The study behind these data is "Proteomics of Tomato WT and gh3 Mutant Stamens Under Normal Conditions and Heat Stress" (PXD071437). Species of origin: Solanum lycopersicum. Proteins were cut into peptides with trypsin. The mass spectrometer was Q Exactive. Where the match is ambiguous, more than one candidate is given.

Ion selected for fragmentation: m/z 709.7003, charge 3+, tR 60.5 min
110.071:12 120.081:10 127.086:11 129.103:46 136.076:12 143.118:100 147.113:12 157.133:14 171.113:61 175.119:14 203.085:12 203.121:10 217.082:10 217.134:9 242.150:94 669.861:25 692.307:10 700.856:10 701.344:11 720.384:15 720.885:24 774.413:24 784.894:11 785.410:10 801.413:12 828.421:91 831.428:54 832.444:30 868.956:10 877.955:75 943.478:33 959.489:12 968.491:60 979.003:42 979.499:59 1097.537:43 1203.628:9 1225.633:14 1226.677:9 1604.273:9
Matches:
1) GIAMVSETLKEHGGAEAASLR | confident, 99%
Modifications: none | Formula: C89H151N27O31S | Calculated mass: 2126.0790 Da | Precursor error: +0.0 ppm | Intensity explained: 77% | Backbone bonds with an ion: 12 of 20 | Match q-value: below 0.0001 | Protein: Band 7 domain-containing protein (LOC101254460, A0A3Q7FMF5) | Species: Solanum lycopersicum | Precursor neutral mass: 2126.079 Da | Order taken from the database: G1-I2, S6-E7, G14-L20
Peak annotations:
175.119 → y1
774.413 → y8
831.428 → y9
968.491 → y10
1097.537 → y11
1225.633 → y12
669.861 → y13++
720.384 → y14++
828.421 → y16++
877.955 → y17++
943.478 → y18++
979.003 → y19++
171.113 → b2
242.150 → b3
868.956 → y17-H2O++
143.118 → a2
203.085 → AM internal
217.082 → SE internal
110.071 → immonium H
720.885 → y14++ M+1
979.499 → y19++ M+1